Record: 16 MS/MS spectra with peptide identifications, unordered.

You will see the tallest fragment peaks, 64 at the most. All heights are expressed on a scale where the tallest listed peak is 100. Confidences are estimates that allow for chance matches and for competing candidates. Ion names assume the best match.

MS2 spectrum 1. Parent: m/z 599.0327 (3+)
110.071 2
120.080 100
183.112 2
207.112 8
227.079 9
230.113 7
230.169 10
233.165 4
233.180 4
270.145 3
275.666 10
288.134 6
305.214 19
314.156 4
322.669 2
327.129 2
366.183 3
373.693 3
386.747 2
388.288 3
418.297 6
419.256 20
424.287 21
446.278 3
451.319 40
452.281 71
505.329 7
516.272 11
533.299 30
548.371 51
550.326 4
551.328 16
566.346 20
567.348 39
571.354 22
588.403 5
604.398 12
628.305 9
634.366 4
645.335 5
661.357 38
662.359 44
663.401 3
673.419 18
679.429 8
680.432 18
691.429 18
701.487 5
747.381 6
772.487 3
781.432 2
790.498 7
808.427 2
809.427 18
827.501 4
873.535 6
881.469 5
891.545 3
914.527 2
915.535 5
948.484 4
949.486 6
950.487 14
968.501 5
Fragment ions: 305.214: cleaved tag, 418.297: b1, 451.319: y1, 505.329: b2, 548.371: y2, 604.398: b3, 663.401: y3, 673.419: b4-H2O, 691.429: b4, 772.487: b5-H2O, 790.498: b5, 873.535: b6-H2O, 891.545: b6
Best candidate: [TMTpro]-LSVSVTQLDPK[TMTpro]
Assignment confidence: 99%
Other candidates: none

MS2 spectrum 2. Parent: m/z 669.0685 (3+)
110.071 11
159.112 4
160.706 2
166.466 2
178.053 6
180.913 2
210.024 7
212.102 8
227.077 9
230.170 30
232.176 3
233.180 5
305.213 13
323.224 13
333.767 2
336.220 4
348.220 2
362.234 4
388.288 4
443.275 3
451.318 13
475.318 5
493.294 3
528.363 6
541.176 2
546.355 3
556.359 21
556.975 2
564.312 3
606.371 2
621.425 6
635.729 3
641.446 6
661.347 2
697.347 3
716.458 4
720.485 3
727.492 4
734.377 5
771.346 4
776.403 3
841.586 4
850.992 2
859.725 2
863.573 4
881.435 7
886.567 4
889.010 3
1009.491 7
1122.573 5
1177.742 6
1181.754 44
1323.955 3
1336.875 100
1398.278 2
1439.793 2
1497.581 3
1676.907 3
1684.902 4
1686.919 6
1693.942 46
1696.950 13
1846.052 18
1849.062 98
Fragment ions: 305.213: cleaved tag, 362.234: b1, 451.318: y1, 564.312: b3, 734.377: b5-H2O, 881.435: b6, 1009.491: b7, 1122.573: b8
Best candidate: [TMTpro]-GAMSTEQIK[TMTpro]K[TMTpro]
Assignment confidence: 90%
Other candidates: none

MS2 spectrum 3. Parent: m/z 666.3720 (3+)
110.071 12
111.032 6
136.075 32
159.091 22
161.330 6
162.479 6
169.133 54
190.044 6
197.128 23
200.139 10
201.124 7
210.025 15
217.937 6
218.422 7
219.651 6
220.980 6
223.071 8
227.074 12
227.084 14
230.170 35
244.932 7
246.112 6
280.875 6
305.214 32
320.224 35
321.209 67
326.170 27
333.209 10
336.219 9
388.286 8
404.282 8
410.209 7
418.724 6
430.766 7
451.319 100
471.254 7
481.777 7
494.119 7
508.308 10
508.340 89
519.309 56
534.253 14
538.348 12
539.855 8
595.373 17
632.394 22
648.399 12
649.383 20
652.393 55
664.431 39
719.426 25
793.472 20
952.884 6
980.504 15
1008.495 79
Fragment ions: 305.214: cleaved tag, 326.170: internal EPV, 404.282: b1, 451.319: y1, 508.340: y2, 519.309: b2, 632.394: b3, 664.431: y4, 719.426: b4, 793.472: y5, 980.504: a6, 1008.495: b6
Best candidate: [TMTpro]-VDISC[Carbamidomethyl]EPVEGVGK[TMTpro]
Assignment confidence: 90%
Other candidates: none

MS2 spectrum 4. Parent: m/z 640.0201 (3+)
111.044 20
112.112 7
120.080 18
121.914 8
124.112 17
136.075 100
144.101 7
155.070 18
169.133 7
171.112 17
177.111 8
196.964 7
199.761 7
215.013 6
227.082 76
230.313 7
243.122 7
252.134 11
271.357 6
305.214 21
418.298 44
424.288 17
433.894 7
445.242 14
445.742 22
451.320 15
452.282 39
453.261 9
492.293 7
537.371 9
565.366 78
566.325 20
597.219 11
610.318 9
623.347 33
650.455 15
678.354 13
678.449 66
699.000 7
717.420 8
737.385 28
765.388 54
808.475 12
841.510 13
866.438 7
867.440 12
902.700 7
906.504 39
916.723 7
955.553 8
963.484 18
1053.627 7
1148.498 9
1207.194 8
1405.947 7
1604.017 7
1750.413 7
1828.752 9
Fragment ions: 120.080: F immonium, 136.075: Y immonium, 171.112: internal LG, 305.214: cleaved tag, 418.298: b1, 492.293: y4, 537.371: a2, 565.366: b2, 650.455: a3, 678.354: y6, 678.449: b3, 765.388: y7, 841.510: b4, 866.438: y8, 955.553: b5, 963.484: y9
Best candidate: [TMTpro]-LFIYNPTSGEFLGR
Assignment confidence: 99%
Other candidates: none

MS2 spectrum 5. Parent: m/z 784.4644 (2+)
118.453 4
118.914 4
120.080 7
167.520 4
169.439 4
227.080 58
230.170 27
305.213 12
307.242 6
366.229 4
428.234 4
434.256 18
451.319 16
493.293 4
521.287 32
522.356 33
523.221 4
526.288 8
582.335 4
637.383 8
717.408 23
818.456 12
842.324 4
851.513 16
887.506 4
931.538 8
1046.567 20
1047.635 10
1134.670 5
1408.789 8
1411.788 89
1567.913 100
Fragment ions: 305.213: cleaved tag, 434.256: b1, 451.319: y1, 493.293: a2, 521.287: b2, 522.356: y2, 526.288: internal PVTLD, 637.383: y3, 717.408: b4, 818.456: b5, 851.513: y5, 931.538: b6, 1046.567: b7, 1047.635: y7, 1134.670: y8, 1567.913: precursor
Best candidate: [TMTpro]-ESPVTLDAK[TMTpro]
Assignment confidence: 99%
Other candidates: none

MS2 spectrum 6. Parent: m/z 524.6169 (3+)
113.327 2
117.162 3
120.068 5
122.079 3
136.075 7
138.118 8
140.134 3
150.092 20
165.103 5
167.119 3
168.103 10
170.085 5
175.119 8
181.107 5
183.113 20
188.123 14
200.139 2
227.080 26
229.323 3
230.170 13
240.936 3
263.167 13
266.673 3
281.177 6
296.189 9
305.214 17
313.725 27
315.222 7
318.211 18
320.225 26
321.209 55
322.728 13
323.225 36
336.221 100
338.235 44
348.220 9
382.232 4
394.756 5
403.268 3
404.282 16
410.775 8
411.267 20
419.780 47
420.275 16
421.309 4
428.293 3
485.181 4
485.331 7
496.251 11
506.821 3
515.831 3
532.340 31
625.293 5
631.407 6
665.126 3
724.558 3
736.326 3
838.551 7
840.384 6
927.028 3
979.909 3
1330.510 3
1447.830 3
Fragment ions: 136.075: Y immonium, 175.119: y1, 305.214: cleaved tag, 404.282: b1, 496.251: y4, 532.340: b2, 625.293: y5, 631.407: b3, 736.326: y6-NH3, 840.384: y7
Best candidate: [TMTpro]-VQVTSQEYSAR
Assignment confidence: 90%
Other candidates: none

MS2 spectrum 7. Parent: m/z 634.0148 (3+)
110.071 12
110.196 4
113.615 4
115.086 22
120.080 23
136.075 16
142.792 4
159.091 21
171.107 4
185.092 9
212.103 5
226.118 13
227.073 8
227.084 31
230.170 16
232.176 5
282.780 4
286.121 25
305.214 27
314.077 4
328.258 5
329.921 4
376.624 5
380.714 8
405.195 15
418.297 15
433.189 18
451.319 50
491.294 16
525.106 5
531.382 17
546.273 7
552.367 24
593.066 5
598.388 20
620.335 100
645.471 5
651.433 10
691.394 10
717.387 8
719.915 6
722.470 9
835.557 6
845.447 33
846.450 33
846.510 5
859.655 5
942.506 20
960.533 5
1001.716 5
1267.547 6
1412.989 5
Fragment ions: 120.080: F immonium, 159.091: W immonium, 305.214: cleaved tag, 451.319: y1, 491.294: b1, 598.388: y2, 620.335: b2, 717.387: b3, 845.447: b4, 846.450: b4 13C, 942.506: y5
Best candidate: [TMTpro]-WEPQLPSC[Carbamidomethyl]FK[TMTpro]
Assignment confidence: 99%
Other candidates: none

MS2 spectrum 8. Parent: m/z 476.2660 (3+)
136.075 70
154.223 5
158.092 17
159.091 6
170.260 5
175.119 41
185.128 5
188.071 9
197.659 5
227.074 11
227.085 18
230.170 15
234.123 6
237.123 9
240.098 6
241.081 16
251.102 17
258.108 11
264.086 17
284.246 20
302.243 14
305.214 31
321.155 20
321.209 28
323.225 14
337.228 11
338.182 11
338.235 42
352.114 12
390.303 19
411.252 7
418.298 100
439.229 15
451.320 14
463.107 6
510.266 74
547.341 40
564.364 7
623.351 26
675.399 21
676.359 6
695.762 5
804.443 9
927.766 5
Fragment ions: 136.075: Y immonium, 158.092: y1-NH3, 175.119: y1, 185.128: internal IA, 240.098: internal EQ-H2O, 258.108: internal EQ, 305.214: cleaved tag, 321.155: y2-NH3, 338.182: y2, 390.303: a1, 418.298: b1, 439.229: y3, 510.266: y4, 547.341: b2, 623.351: y5, 675.399: b3, 804.443: b4
Best candidate: [TMTpro]-LEQEIATYR
Assignment confidence: 99%
Other candidates: none

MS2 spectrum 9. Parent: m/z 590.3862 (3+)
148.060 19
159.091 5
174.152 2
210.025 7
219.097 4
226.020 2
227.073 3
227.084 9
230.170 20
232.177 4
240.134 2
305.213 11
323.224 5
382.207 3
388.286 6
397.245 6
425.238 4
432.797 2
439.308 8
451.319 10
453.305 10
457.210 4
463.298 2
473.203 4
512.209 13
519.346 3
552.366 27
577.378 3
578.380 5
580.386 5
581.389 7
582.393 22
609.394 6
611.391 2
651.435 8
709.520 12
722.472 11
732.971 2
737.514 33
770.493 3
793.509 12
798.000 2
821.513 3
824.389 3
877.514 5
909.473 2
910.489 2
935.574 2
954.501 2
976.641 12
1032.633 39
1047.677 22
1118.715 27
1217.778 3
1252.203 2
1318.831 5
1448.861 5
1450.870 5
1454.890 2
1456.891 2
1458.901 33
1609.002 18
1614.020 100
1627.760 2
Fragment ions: 240.134: internal PAA, 305.213: cleaved tag, 382.207: internal PAAAA, 451.319: y1, 453.305: b3++, 552.366: y2, 609.394: b7++, 651.435: y3, 709.520: a1, 722.472: y4, 737.514: b1, 793.509: y5, 935.574: y7, 976.641: b4, 1032.633: y8, 1047.677: b5, 1118.715: b6, 1217.778: b7, 1318.831: b8
Best candidate: [TMTpro]-K[TMTpro]PAAAAVTK[TMTpro]
Assignment confidence: 99%
Other candidates: none

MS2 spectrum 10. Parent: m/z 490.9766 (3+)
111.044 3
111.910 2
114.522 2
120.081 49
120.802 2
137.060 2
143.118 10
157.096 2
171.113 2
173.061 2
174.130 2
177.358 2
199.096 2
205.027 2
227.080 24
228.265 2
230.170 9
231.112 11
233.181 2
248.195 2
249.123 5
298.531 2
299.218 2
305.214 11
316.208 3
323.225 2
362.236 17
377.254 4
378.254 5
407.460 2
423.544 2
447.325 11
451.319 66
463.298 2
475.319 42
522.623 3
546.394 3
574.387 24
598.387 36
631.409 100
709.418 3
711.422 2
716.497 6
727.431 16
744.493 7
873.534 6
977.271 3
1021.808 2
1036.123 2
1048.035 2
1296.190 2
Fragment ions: 120.081: F immonium, 143.118: internal GI-CO, 157.096: internal VG, 171.113: internal GI, 305.214: cleaved tag, 362.236: b1, 447.325: a2, 451.319: y1, 475.319: b2, 546.394: a3, 574.387: b3, 598.387: y2, 631.409: b4, 709.418: y3-H2O, 716.497: a5, 727.431: y3, 744.493: b5, 873.534: b6
Best candidate: [TMTpro]-GLVGIEFK[TMTpro]
Assignment confidence: 99%
Other candidates: none

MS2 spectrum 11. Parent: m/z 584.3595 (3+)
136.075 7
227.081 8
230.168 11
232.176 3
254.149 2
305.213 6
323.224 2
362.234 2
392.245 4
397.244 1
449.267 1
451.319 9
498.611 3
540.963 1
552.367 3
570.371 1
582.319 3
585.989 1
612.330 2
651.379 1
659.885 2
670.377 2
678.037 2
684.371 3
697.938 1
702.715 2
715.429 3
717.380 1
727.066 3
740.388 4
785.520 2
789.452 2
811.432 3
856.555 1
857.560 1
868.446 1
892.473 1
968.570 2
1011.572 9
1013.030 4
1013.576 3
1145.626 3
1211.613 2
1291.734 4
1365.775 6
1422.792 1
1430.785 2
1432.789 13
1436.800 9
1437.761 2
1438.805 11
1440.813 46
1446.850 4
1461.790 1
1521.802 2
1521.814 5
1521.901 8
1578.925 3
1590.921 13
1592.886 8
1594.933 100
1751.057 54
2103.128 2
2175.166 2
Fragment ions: 136.075: Y immonium, 305.213: cleaved tag, 392.245: b1, 449.267: b2, 451.319: y1, 570.371: y5++, 612.330: b3, 740.388: b4, 811.432: b5, 868.446: b6, 1751.057: precursor
Best candidate: [TMTpro]-SGYQAGK[TMTpro]K[TMTpro]
Assignment confidence: 90%
Other candidates: none

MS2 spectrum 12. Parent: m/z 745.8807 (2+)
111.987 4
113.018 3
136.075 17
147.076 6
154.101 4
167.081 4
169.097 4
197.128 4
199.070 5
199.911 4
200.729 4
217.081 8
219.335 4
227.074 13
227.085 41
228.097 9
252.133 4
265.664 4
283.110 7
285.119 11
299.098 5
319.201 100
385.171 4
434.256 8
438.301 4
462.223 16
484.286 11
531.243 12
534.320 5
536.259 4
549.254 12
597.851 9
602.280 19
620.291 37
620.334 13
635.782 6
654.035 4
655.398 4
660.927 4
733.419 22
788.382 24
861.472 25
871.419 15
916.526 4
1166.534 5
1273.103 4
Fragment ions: 136.075: Y immonium, 434.256: b1, 620.334: b2, 733.419: b3, 861.472: b4, 871.419: y7
Best candidate: [TMTpro]-EWLQLTM[Oxidation]YS
Assignment confidence: 95%
Other candidates: none

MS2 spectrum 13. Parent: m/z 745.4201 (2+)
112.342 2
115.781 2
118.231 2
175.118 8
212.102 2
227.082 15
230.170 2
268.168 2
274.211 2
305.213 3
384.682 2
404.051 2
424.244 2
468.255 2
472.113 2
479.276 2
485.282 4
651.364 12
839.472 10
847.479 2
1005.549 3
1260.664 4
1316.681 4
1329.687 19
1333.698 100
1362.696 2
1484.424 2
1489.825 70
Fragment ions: 175.118: y1, 305.213: cleaved tag, 468.255: y4-NH3, 479.276: b2, 485.282: y4, 651.364: b4, 839.472: y8, 847.479: b6, 1005.549: b8, 1489.825: precursor
Best candidate: [TMTpro]-SSTAPVASPNVR
Assignment confidence: 90%
Other candidates: none

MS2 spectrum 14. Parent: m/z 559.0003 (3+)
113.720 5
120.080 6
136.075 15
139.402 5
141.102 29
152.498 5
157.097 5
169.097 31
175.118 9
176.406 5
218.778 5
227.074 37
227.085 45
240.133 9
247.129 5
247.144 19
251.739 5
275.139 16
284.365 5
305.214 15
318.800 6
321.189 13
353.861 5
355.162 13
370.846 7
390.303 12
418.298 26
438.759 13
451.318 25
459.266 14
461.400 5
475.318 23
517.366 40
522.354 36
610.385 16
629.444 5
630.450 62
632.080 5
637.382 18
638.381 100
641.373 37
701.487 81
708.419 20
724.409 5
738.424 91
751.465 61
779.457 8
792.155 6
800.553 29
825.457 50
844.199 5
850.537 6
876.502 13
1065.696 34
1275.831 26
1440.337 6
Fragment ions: 136.075: Y immonium, 175.118: y1, 305.214: cleaved tag, 321.189: y5++, 390.303: a1, 418.298: b1, 475.318: b2, 610.385: a3, 638.381: b3, 641.373: y5, 738.424: y6, 751.465: b4, 825.457: y7, 850.537: b5
Best candidate: [TMTpro]-LGYLVSPPQQIR
Assignment confidence: 99%
Other candidates: none

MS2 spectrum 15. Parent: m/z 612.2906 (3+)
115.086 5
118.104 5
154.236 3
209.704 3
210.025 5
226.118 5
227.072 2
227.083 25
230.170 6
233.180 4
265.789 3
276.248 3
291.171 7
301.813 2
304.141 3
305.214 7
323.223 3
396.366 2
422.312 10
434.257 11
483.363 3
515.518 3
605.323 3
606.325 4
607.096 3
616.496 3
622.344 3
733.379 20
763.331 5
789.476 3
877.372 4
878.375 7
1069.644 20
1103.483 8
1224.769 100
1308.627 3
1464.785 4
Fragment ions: 305.214: cleaved tag, 434.257: b1, 605.323: b3, 733.379: b4, 763.331: y6, 877.372: y7
Best candidate: [TMTpro]-ENGQPQNC[Carbamidomethyl]GGQWR
Assignment confidence: 90%
Other candidates: none

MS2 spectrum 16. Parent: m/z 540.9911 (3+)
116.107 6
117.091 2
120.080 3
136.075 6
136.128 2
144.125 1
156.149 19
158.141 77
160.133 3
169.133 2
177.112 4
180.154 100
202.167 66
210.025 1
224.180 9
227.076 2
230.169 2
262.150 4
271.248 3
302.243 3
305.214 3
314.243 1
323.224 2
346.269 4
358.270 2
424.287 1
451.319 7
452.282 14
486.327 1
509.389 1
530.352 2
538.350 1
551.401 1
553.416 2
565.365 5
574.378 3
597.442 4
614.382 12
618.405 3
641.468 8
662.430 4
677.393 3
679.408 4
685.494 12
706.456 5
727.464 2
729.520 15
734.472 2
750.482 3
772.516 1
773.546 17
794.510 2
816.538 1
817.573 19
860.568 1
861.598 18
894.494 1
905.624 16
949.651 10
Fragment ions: 120.080: F immonium, 136.075: Y immonium, 305.214: cleaved tag, 424.287: a1, 451.319: y1, 452.282: b1, 565.365: b2, 614.382: y2, 679.408: b3, 727.464: y3, 894.494: b5
Best candidate: [TMTpro]-FLNSQIYK[TMTpro]
Assignment confidence: 90%
Other candidates: none

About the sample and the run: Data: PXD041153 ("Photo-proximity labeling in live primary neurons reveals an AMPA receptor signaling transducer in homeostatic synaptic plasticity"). Sample species: Rattus norvegicus. The peptides result from digestion with trypsin. Acquisition was done on Orbitrap Exploris 480. Peaks come from MaxQuant's processed lists, in which most multiply charged fragments are given as 1+.